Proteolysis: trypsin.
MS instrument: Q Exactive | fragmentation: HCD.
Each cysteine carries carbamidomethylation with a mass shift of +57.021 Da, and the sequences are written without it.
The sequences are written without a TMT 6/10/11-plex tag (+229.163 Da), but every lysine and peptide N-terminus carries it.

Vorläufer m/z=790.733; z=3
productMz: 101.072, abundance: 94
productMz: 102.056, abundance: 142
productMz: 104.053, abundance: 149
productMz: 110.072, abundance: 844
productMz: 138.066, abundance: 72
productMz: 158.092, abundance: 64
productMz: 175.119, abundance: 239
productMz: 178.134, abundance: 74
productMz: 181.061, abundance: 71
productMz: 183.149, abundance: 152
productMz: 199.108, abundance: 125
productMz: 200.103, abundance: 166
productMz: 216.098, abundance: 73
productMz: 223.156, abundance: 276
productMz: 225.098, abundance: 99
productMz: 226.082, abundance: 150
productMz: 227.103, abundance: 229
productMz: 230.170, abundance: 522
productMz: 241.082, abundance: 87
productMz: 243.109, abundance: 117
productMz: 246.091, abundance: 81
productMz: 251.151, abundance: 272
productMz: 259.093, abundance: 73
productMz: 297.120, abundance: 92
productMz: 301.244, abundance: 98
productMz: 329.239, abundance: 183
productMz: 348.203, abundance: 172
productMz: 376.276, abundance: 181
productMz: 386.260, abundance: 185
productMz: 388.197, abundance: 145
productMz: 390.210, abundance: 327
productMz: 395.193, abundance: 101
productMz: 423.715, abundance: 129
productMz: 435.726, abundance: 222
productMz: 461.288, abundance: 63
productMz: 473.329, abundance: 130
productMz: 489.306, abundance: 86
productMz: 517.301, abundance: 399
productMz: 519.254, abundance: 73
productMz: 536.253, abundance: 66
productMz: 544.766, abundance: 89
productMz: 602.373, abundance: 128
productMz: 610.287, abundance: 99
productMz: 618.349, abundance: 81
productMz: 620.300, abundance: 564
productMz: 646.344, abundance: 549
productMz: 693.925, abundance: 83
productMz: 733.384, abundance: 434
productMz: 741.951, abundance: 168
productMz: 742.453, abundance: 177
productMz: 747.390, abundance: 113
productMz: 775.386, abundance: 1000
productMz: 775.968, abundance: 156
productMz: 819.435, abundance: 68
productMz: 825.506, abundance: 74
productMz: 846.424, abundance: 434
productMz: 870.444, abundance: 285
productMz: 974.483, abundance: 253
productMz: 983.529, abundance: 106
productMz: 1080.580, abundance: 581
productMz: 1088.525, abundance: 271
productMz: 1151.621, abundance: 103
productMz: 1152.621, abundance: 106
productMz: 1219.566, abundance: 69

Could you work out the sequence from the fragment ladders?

For the precursor at m/z 790.733 in charge state 3+, the neutral mass is 2369.177 Da.

y ladder as read from the C-terminus, with water plus a proton (19.018) as the base:
y1 175.119: +156.101 = R
y3 390.210: +215.091 = a gap (could be N + T, or Q + S, in either order)
y4 519.254: +129.044 = E
y5 620.300: +101.046 = T
y6 733.384: +113.084 = L/I
y7 870.444: +137.060 = H
y8 983.529: +113.085 = L/I
y9 1080.580: +97.051 = P
y10 1151.621: +71.041 = A
Last y -> MH+ (whole peptide): 1218.56 = a gap of unknown composition

In the b series, reading runs from the N-terminus and begins at a proton (1.007):
b1 329.239: +328.232 = V with the terminal +229.16
b2 386.260: +57.021 = G
b3 517.301: +131.041 = M
b4 646.344: +129.043 = E
b5 775.386: +129.042 = E
b6 846.424: +71.038 = A
b7 974.483: +128.059 = Q
b8 1088.525: +114.042 = N
b9 1219.566: +131.041 = M

Partial sequence: VGMEEAQNMAPLHLTE[gap 215.091]R. L stands for leucine or isoleucine, which have the same mass.

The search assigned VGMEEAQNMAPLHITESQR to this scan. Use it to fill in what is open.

- SQ: calculated 215.091, observed 215.091
Whole peptide: calculated 2369.167 Da, measured 2369.177.

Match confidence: confident
Fragment matches: 775.39 [b5]; 110.07 [imm H]; 1080.58 [y9]; 620.30 [y5]; 646.34 [b4]; 230.17 [cleaved tag]; 733.38 [y6]; 846.42 [b6]; 517.30 [b3]; 390.21 [y3]; 870.44 [y7]; 223.16 [int(LH-28)]; 251.15 [int(LH)]; 1088.53 [b8]; 974.48 [b7]; 175.12 [y1]; 435.73 [y7^2+]; 386.26 [b2]; 329.24 [b1]; 348.20 [int(PLH)]; 200.10 [int(AQ)]; 104.05 [imm M]; 102.06 [imm E]; 243.11 [int(QN)]; 747.39 [a5]; 983.53 [y8]; 1152.62 [y10 iso1]; 1151.62 [y10]; 301.24 [a1]; 101.07 [imm Q]; 241.08 [int(EE-18)]; 489.31 [a3]; 246.09 [int(NM)]; 618.35 [a4]; 259.09 [int(EE)]; 216.10 [int(SQ)]; 519.25 [y4]; 1219.57 [b9]; 158.09 [y1-17]; 461.29 [int(PLHI)]